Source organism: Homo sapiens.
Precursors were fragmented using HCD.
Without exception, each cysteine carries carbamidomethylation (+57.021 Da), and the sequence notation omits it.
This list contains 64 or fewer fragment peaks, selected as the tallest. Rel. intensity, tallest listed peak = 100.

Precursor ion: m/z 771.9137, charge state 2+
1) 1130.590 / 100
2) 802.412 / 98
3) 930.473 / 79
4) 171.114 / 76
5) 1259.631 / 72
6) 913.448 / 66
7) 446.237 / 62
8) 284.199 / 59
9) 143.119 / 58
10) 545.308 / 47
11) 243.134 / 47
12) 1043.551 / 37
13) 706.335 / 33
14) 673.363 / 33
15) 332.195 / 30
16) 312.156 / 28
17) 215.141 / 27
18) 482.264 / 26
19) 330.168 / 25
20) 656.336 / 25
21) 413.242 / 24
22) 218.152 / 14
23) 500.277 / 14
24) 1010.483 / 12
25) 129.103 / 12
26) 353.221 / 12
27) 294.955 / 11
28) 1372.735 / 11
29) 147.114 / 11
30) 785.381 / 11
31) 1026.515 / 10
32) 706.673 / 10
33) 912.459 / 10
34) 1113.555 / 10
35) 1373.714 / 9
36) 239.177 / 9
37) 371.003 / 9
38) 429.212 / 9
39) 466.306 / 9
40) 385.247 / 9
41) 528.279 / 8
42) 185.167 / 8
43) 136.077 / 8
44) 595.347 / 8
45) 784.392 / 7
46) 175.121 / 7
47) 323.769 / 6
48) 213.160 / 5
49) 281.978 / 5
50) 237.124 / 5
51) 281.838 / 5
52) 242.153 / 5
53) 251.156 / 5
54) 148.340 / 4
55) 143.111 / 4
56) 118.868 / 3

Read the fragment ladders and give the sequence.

The precursor m/z of 771.9137 at charge 2+ translates to a neutral mass of 1541.813 Da.

y ladder, starting at 19.018 for water plus a proton, read from the C-terminus:
y1 147.114: +128.096 = K
y2 218.152: +71.038 = A
y3 332.195: +114.043 = N
y4 446.237: +114.042 = N
y5 545.308: +99.071 = V
y6 673.363: +128.055 = Q
y7 802.412: +129.049 = E
y8 930.473: +128.061 = Q
y9 1043.551: +113.078 = L/I
y10 1130.590: +87.039 = S
y11 1259.631: +129.041 = E
Remaining mass between the last y ion and MH+: 283.19 = an unresolved gap

b ladder (N-terminus first), start = proton (1.007):
b2 171.114: +170.107 = a gap consistent with A + V, or G + L/I
b3 284.199: +113.085 = L/I
b4 413.242: +129.043 = E
b5 500.277: +87.035 = S

The steps fix (170.107 Da)LESLQEQVNNAK, where a mass stands for residues that they leave open. Mass does not tell L from I, so L stands for either.

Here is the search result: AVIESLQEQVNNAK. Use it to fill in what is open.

AV weighs 170.106, for the gap of 170.107.
The whole peptide comes to 1541.805 Da, against 1541.813 measured.

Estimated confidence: 99%
Interpreted peaks:
129.103 y1-H2O
143.119 a2
147.114 y1
171.114 b2
185.167 int VI-CO
213.160 int VI
215.141 int IE-CO
218.152 y2
242.153 int LQ
243.134 int IE
284.199 b3
312.156 int IES-H2O
330.168 int IES
332.195 y3
385.247 a4
413.242 b4
429.212 y4-NH3
446.237 y4
482.264 b5-H2O
500.277 b5
528.279 y5-NH3
545.308 y5
595.347 b6-H2O
656.336 y6-NH3
673.363 y6
784.392 y7-H2O
785.381 y7-NH3
802.412 y7
912.459 y8-H2O
913.448 y8-NH3
930.473 y8
1043.551 y9
1113.555 y10-NH3
1130.590 y10
1259.631 y11